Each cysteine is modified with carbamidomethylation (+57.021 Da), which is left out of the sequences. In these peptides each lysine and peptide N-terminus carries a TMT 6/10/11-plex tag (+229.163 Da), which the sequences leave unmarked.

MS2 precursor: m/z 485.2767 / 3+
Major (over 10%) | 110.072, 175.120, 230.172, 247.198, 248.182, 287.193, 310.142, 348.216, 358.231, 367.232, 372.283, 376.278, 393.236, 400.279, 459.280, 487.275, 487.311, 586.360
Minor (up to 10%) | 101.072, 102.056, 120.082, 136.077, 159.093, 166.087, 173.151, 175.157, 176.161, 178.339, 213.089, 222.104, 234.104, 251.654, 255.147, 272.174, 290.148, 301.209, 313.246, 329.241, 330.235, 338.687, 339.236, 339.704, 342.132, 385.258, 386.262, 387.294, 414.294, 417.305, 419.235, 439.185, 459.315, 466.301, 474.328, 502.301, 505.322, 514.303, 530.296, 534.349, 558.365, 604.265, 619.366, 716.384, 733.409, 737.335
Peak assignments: 101.072 imm(Q), 110.072 imm(H), 136.077 imm(Y), 175.120 y1, 230.172 cleaved tag, 255.147 y2-NH3, 272.174 y2, 385.258 y3, 393.236 b1, 502.301 a2, 530.296 b2
Possible identities:
#1 YHQGSGPILPR - 95%
Calculated monoisotopic mass: 1452.8040 Da | Error: +2.9 ppm | Explained intensity: 30% | Species: Homo sapiens | Observed mass: 1452.808 Da | Residues the ladder does not order: Q3-I8

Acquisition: Species listed for the study: Homo sapiens and Rattus norvegicus. Digestion enzyme: trypsin. MS2 spectra: HCD, acquired on Orbitrap Fusion Lumos.